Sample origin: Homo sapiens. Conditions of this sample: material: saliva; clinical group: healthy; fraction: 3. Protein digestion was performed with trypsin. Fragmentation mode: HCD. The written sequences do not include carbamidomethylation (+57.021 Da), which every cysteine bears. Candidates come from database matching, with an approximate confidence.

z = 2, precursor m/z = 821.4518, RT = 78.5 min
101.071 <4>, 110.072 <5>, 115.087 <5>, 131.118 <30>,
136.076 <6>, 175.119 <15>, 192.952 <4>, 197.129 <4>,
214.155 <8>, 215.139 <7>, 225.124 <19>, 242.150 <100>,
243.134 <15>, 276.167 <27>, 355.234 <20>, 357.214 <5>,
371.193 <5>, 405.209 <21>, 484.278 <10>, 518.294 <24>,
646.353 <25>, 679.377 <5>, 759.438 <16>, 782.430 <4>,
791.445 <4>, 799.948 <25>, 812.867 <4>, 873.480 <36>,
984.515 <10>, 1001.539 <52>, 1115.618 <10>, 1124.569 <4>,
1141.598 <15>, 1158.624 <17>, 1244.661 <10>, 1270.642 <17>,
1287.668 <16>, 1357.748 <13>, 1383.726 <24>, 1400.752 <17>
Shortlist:
#1 LQLER[Deamidated]QNLQLETR: high, 99%
PTMs: citrullination on R5
Chemical formula: C69H120N22O24
Monoisotopic mass: 1640.8846 Da
Precursor mass error: +2.7 ppm
Matched intensity: 79%
Bonds covered: 11 of 12
Order not shown by the fragments: L1-Q2
Peaks accounted for: 101.071 imm(Q), 175.119 y1, 214.155 a2, 215.139 int. LE-CO, 225.124 b2-NH3, 242.150 b2, 243.134 int. LE, 276.167 y2, 355.234 b3, 371.193 int. QLE, 405.209 y3, 484.278 b4, 518.294 y4, 646.353 y5, 759.438 y6, 873.480 y7, 984.515 y8-NH3, 1001.539 y8, 1141.598 y9-NH3, 1158.624 y9, 1270.642 y10-NH3, 1287.668 y10, 1383.726 y11-NH3, 1400.752 y11